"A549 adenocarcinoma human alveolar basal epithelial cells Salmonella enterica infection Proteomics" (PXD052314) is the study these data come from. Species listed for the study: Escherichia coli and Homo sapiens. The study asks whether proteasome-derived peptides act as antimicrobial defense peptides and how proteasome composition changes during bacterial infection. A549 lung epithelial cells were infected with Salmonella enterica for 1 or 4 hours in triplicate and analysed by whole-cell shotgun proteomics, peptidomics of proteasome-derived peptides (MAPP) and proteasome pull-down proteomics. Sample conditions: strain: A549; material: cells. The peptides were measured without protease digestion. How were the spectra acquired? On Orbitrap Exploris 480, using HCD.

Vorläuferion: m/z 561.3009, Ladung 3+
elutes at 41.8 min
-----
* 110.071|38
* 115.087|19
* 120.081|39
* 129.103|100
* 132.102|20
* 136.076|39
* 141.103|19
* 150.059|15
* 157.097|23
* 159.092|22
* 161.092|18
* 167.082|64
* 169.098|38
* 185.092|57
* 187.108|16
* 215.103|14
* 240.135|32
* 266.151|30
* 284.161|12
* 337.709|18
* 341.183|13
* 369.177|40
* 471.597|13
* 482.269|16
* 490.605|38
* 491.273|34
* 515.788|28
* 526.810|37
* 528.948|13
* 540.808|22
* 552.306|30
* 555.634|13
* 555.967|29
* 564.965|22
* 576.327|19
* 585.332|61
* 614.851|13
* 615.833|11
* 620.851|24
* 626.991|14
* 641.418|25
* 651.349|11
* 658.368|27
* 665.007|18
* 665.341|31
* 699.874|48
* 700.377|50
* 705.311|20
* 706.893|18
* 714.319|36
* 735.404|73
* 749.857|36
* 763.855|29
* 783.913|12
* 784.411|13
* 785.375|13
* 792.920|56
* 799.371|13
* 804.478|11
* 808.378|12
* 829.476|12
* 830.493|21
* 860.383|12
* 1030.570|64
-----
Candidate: PSVPAAEPEYPKGIRA (prob. 0.99)
Modifications: none; Molecular formula: C76H120N20O23; Explained intensity: 36%; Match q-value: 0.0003; Protein match: Adenylate kinase 2, mitochondrial (AK2, P54819); Residues: 3-18; Protein's organism: Homo sapiens; Measured neutral mass: 1680.881 Da; Residues the ladder does not order: A6-E7, P8-E9, P11-A16
Fragment assignments:
ion	m/z
y9	1030.570
b2-H2O	167.082
b2	185.092
y15^2+	792.920
y13^2+ M+1	700.377
y13^2+	699.874
internal PAAE	369.177
immonium Y	136.076
internal PAA	240.135
b3-H2O	266.151
y9^2+	515.788
y6	641.418
a2	157.097
precursor-NH3^3+	555.634
y15-NH3^2+	784.411
b3	284.161
y15-H2O^2+	783.913
y12^2+	651.349
y11^2+	615.833
y7	804.478